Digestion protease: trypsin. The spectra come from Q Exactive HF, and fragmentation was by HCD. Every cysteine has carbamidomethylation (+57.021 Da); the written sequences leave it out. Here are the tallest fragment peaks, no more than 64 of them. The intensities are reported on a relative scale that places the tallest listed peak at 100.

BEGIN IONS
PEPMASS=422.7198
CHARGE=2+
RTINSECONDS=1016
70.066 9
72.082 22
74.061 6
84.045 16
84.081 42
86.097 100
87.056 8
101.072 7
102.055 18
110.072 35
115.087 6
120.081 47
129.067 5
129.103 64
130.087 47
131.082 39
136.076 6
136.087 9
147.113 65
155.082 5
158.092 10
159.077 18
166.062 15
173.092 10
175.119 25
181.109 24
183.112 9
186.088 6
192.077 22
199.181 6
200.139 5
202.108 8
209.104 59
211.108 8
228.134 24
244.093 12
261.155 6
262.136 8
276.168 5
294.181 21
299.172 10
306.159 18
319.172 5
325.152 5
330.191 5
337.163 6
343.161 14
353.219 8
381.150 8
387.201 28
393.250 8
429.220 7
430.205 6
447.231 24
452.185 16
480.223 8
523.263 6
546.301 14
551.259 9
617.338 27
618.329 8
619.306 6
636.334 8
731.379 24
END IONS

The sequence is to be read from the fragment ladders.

Charge 2+ and m/z 422.7198 put the neutral mass of the precursor at 843.425 Da.

Starting from water plus a proton (19.018), the y series reads from the C-terminus:
y1 147.113: +128.095 = K
y2 294.181: +147.068 = F
y3 393.250: +99.069 = V
y5 636.334: +243.084 = possibly D + Q, or E + N, or G + W (order not shown)
Remainder from the last y ion to MH+: 208.10 = possibly A + H (order not shown)

Beginning at a proton (1.007), read the b ions from the N-terminus:
b2 209.104: +208.097 = possibly A + H (order not shown)
b3 337.163: +128.059 = Q
b4 452.185: +115.022 = D
b5 551.259: +99.074 = V
Subtracting water and the last b ion from MH+: 275.16 = possibly F + K (order not shown)

That gives [gap 208.097]QDVFK; these steps do not settle the rest.

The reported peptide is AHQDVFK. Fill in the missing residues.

The gap of 208.097 is AH, calculated 208.096.
Its calculated mass is 843.424 Da, and the precursor gives 843.425.

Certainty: very high
Assignments:
72.082  Imm-V
84.045  Imm-Q-NH3
84.081  Imm-K-NH3
101.072  Imm-Q
110.072  Imm-H
120.081  Imm-F
129.103  y1-H2O
130.087  y1-NH3
147.113  y1
181.109  a2
209.104  b2
294.181  y2
337.163  b3
343.161  internal QDV
381.150  internal HQD
387.201  y6++
393.250  y3
452.185  b4
480.223  internal HQDV
523.263  a5
551.259  b5
618.329  y5-H2O
619.306  y5-NH3
636.334  y5